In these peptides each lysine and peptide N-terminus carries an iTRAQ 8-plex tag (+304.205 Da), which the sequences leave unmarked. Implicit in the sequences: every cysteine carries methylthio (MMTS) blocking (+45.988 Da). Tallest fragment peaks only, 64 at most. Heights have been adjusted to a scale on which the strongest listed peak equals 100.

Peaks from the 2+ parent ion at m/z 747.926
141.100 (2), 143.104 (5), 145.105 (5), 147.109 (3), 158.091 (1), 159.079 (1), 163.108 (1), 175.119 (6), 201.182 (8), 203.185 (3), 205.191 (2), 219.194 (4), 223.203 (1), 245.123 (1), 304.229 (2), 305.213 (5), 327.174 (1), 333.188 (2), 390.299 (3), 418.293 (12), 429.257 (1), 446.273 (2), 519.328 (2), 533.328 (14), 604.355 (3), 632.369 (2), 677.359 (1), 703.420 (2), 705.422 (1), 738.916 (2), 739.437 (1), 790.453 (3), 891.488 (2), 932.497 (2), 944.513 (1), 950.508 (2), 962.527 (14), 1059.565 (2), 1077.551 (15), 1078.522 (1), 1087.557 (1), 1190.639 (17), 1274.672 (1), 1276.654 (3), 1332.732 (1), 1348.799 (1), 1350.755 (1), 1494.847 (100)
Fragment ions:
175.119	y1
333.188	y3
446.273	y4
632.369	y6
703.420	y7
790.453	y8
891.488	y9
962.527	y10
1077.551	y11
418.293	b1
533.328	b2
604.355	b3
705.422	b4
950.508	b7
158.091	y1-17
245.123	y2-17
944.513	y10-18
932.497	b7-18
390.299	a1
738.916	parent-18^2
1494.847	parent
305.213	tag ion
Best match: IDATSASVLASR [0.99]
Formula: C56[13C]7H111N18[15N]O22; Matched intensity: 72%; Bond coverage: 10 of 11; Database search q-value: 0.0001; Organism: Homo sapiens; Precursor neutral mass: 1493.837 Da; Residues whose order the peaks leave open: A10-S11

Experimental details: In terms of species, the sample is from Homo sapiens. The sample: strain: Calu-3; material: cells. Proteins were proteolysed with trypsin. Data acquired on TripleTOF 5600.